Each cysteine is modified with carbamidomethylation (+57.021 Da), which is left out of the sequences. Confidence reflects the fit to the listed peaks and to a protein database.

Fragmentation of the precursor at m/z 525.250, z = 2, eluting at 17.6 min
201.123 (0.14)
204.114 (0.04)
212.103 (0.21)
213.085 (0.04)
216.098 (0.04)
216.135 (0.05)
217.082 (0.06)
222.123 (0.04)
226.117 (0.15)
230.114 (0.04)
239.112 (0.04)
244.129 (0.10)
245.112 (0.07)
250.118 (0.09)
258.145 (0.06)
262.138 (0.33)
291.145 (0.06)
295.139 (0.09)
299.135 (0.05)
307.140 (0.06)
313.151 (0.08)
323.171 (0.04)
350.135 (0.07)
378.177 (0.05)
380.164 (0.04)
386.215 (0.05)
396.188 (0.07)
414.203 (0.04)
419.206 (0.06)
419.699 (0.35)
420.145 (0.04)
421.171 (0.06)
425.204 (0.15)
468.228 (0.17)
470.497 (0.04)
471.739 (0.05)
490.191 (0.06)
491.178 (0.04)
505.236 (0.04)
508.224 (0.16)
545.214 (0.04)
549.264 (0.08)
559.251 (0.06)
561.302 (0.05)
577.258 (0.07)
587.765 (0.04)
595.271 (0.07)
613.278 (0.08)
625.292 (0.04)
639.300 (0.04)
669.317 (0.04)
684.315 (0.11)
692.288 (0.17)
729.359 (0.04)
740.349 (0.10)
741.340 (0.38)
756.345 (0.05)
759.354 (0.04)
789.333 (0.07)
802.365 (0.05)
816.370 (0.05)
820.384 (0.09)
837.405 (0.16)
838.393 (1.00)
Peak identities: 262.14 is y2 +N[Deamidated]K, 425.20 is y3 +Y, 613.28 is y5 +ST, 307.14 is y5^2+, 684.32 is y6 +A, 741.34 is y7 +G, 838.39 is y8 +P, 419.70 is y8^2+, 468.23 is y9^2+ +P, 212.10 is b2 +NP, 625.29 is b7, 244.13 is y2-H2O, 245.11 is y2-NH3, 595.27 is y5-H2O, 820.38 is y8-H2O, 291.15 is b3-H2O, 419.21 is b5-H2O, 216.10 is internal-GAS, 226.12 is internal-PGA, 313.15 is internal-PGAS, 323.17 is internal-PPGA, 577.26 is internal-PGASTY
Proposed sequence: NPPGASTYN[Deamidated]K
Conf.: very high
PTMs: deamidation on N9 | Chemical formula: C45H68N12O17 | Theoretical neutral mass: 1048.4825 Da | Intensity explained: 59% | Bonds covered: 7 of 9 | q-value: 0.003 | Species: Homo sapiens | Observed mass: 1048.485 Da

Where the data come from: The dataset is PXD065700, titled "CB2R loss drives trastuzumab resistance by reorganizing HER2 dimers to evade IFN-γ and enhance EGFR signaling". The sample material stems from Homo sapiens. Conditions of this sample: strain: HEK293T; material: cells; genotype: wild type. Digestion was done with trypsin. Fragment spectra were generated by HCD and measured on Q Exactive.